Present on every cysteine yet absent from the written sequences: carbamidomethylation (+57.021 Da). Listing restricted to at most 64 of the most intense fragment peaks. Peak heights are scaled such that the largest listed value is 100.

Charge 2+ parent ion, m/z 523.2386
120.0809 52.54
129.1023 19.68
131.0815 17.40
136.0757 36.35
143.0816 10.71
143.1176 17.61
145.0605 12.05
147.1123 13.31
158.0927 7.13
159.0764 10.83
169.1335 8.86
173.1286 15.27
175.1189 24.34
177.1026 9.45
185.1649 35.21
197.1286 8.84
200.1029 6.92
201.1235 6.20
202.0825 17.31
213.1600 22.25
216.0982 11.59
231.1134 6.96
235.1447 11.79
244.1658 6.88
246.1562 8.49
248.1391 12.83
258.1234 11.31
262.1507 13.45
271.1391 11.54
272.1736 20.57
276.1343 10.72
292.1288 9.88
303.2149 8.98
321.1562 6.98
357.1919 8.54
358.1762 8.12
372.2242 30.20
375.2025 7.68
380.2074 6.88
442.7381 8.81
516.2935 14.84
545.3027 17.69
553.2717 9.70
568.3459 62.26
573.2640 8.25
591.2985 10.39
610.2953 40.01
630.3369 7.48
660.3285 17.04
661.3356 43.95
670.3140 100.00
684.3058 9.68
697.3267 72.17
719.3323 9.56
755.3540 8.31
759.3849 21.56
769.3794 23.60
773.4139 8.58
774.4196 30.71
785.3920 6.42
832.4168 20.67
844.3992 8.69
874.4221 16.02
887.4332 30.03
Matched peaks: 175.12 [y(1) +R], 262.15 [y(2) +S], 553.27 [y(5) +GSF], 610.30 [y(6) +G], 697.33 [y(7) +S], 844.40 [y(8) +F], 145.06 [b(2) +SG], 202.08 [b(3) +G], 158.09 [y(1)-NH3], 292.13 [internal GFS], 120.08 [imm. F]
Proposed peptide: SGGFSGGSFSR (99%)
Mods: none; Bonds covered: 7 of 10; From protein: Keratin, type I cytoskeletal 10 (KRT10, P13645); Protein positions: 49-59; Precursor neutral mass: 1044.463 Da; Cleavage: one end was not made by the enzyme; Order taken from the database: S1-G2, G7-F9

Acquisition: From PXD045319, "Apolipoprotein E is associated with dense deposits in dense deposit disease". organism=Homo sapiens. The digestion used trypsin.